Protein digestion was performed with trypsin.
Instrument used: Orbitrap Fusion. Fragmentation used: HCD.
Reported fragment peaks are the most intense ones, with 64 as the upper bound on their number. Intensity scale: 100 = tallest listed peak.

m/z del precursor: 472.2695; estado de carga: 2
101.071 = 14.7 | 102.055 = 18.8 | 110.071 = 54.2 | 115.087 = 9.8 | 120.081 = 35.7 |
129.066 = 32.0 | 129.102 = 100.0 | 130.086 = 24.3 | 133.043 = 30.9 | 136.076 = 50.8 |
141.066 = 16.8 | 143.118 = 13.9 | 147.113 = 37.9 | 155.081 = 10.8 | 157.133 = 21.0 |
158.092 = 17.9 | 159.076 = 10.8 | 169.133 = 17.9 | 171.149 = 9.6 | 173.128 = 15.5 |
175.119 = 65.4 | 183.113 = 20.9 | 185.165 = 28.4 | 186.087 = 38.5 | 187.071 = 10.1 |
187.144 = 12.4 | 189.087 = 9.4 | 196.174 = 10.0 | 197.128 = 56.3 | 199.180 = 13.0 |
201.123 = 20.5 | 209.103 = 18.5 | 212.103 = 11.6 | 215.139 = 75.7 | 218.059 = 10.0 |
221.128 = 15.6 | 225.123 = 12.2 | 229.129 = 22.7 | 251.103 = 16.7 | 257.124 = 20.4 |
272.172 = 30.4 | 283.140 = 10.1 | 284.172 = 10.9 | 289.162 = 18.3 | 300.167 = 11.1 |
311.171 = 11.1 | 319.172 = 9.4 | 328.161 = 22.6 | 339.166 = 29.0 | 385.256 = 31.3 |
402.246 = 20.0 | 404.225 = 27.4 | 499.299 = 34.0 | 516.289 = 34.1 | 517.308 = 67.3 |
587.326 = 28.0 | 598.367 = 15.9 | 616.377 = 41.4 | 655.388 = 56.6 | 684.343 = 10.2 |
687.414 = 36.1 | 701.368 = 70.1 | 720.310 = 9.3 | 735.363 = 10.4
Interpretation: AGGAAVIATGR (0.99)
Mods: none | Monoisotopic mass: 942.5247 Da | Matched intensity: 28% | Order not fixed by the main ion series: A1-G2, A8-G10
Matched peaks:
101.071 = 14.7 = a2 | 102.055 = 18.8 = n/a | 110.071 = 54.2 = n/a | 115.087 = 9.8 = n/a | 120.081 = 35.7 = n/a |
129.066 = 32.0 = b2 | 129.102 = 100.0 = n/a | 130.086 = 24.3 = n/a | 133.043 = 30.9 = n/a | 136.076 = 50.8 = n/a |
141.066 = 16.8 = n/a | 143.118 = 13.9 = n/a | 147.113 = 37.9 = n/a | 155.081 = 10.8 = n/a | 157.133 = 21.0 = n/a |
158.092 = 17.9 = a3 | 159.076 = 10.8 = n/a | 169.133 = 17.9 = n/a | 171.149 = 9.6 = n/a | 173.128 = 15.5 = n/a |
175.119 = 65.4 = y1 | 183.113 = 20.9 = n/a | 185.165 = 28.4 = n/a | 186.087 = 38.5 = b3 | 187.071 = 10.1 = n/a |
187.144 = 12.4 = n/a | 189.087 = 9.4 = n/a | 196.174 = 10.0 = n/a | 197.128 = 56.3 = n/a | 199.180 = 13.0 = n/a |
201.123 = 20.5 = n/a | 209.103 = 18.5 = n/a | 212.103 = 11.6 = n/a | 215.139 = 75.7 = n/a | 218.059 = 10.0 = n/a |
221.128 = 15.6 = n/a | 225.123 = 12.2 = n/a | 229.129 = 22.7 = a4 | 251.103 = 16.7 = n/a | 257.124 = 20.4 = b4 |
272.172 = 30.4 = n/a | 283.140 = 10.1 = n/a | 284.172 = 10.9 = n/a | 289.162 = 18.3 = n/a | 300.167 = 11.1 = a5 |
311.171 = 11.1 = n/a | 319.172 = 9.4 = n/a | 328.161 = 22.6 = b5 | 339.166 = 29.0 = n/a | 385.256 = 31.3 = n/a |
402.246 = 20.0 = n/a | 404.225 = 27.4 = y4 | 499.299 = 34.0 = y5-H2O | 516.289 = 34.1 = n/a | 517.308 = 67.3 = y5 |
587.326 = 28.0 = n/a | 598.367 = 15.9 = y6-H2O | 616.377 = 41.4 = y6 | 655.388 = 56.6 = n/a | 684.343 = 10.2 = n/a |
687.414 = 36.1 = y7 | 701.368 = 70.1 = n/a | 720.310 = 9.3 = n/a | 735.363 = 10.4 = n/a